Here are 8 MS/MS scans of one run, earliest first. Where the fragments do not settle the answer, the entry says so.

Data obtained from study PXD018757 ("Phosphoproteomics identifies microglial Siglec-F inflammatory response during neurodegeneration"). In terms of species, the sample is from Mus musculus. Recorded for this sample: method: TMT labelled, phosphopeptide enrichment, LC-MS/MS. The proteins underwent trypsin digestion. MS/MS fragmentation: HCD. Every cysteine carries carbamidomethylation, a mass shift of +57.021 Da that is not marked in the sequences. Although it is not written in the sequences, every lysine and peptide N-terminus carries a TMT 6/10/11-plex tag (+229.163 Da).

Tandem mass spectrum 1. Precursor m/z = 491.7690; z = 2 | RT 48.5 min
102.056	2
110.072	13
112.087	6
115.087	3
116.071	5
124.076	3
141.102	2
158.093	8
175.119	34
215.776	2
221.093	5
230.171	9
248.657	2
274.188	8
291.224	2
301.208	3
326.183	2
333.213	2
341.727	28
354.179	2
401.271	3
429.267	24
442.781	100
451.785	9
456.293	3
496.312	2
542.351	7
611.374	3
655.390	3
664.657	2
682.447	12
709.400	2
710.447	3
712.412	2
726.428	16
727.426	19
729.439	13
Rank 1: not identified

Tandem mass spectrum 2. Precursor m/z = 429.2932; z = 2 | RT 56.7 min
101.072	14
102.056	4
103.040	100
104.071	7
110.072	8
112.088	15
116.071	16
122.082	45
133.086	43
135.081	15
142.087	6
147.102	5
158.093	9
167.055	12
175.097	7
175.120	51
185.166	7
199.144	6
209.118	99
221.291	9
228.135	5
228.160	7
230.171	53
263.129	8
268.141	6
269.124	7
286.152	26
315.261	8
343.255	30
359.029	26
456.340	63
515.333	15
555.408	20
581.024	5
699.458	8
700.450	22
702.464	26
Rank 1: no reliable match

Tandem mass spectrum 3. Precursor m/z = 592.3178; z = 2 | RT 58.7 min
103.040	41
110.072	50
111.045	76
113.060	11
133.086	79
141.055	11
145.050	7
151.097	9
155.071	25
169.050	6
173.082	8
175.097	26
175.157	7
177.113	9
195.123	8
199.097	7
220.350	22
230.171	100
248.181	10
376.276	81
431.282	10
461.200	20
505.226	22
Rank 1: none found

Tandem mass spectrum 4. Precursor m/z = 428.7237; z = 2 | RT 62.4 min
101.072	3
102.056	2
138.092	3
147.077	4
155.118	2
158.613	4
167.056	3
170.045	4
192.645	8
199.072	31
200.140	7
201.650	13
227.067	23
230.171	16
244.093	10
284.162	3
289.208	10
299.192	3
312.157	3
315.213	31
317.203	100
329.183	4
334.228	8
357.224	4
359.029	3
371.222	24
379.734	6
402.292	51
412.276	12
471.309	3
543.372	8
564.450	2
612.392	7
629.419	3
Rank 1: unknown

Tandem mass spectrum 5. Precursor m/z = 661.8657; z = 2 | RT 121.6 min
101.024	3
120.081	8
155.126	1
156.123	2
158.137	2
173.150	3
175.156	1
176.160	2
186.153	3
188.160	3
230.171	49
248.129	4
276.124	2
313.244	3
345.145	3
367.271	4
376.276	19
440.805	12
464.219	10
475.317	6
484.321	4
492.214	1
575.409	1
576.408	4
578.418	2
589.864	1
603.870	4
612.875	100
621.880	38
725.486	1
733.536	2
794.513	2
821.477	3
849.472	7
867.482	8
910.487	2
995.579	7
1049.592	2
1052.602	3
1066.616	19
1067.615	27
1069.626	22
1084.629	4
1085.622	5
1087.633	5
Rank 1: EDDSVTAK, 25% / another sequence or form, 75%
Annotated peaks:
230.171,cleaved tag
376.276,y1
849.472,y6

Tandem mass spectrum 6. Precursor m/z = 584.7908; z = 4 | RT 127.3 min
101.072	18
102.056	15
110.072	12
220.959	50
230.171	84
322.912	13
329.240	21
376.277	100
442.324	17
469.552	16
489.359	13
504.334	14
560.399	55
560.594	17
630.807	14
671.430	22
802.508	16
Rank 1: no peptide assigned

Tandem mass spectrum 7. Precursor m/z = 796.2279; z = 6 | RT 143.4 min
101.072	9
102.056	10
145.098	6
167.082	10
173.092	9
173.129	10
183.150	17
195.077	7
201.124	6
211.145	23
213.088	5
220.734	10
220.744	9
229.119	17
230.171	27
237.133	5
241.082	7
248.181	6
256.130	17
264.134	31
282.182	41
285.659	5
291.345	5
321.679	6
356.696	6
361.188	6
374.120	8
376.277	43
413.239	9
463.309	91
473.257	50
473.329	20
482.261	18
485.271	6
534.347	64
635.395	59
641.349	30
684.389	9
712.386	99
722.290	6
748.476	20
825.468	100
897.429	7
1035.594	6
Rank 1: no reliable match

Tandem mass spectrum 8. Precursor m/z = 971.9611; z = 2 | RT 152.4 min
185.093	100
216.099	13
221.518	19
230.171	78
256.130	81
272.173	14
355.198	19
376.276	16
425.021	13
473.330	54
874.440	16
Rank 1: unknown